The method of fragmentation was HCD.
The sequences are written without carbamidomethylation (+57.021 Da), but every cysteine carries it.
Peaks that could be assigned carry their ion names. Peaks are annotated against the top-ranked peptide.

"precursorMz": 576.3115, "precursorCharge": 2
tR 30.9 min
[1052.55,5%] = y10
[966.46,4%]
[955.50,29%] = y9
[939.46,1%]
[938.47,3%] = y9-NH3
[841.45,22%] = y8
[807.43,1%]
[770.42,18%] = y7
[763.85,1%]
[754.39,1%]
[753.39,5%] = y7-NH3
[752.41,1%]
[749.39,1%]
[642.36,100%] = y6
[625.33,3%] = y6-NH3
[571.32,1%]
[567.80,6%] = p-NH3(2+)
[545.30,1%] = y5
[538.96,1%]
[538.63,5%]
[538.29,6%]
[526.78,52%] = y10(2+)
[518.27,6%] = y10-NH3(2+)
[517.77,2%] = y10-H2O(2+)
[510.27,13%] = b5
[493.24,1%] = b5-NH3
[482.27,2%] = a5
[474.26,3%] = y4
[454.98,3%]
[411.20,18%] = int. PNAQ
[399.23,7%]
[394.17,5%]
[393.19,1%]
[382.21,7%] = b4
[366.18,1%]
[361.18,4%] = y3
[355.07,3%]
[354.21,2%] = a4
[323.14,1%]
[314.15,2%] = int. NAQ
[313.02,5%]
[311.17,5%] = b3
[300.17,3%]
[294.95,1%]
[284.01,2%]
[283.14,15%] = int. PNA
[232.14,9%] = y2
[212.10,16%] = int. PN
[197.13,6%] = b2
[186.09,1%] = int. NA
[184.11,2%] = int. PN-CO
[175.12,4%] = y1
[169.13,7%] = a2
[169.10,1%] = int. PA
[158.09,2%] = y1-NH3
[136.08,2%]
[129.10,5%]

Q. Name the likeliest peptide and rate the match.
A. VPNAQPALEGR, probability 0.99